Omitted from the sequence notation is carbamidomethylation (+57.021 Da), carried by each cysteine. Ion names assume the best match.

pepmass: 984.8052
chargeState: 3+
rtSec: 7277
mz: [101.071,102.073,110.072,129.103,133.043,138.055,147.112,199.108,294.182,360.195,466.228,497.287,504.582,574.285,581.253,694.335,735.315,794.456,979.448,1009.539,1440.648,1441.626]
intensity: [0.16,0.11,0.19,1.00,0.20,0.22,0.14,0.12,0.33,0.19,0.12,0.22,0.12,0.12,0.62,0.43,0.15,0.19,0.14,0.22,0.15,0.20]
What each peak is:
y(1)	147.112
y(2)	294.182
y(4)	466.228
y(5)	581.253
y(6)	694.335
y(13)	1440.648
b(4)	497.287
b(7)	794.456
b(9)	1009.539
b(17)++	979.448
y(1)-H2O	129.103
int PT	199.108
imm(Q)	101.071
imm(H)	110.072
imm(C(cam))	133.043
Best match: VLFHPTVSQQQSCPTCSTSLLN[Deamidated]GDFK
Assignment confidence: very likely, 90%
Not ruled out: none
Share of listed intensity explained: 79%
Bond coverage: 10 of 25

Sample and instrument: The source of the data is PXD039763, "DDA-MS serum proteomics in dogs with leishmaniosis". The sample was sourced from Canis lupus familiaris. Serum from healthy and Leishmania-infected dogs was pooled and processed by enrichment and fractionation to build a DDA spectral library for later SWATH-MS. Digestion was done with trypsin. Spectrometer: Q Exactive.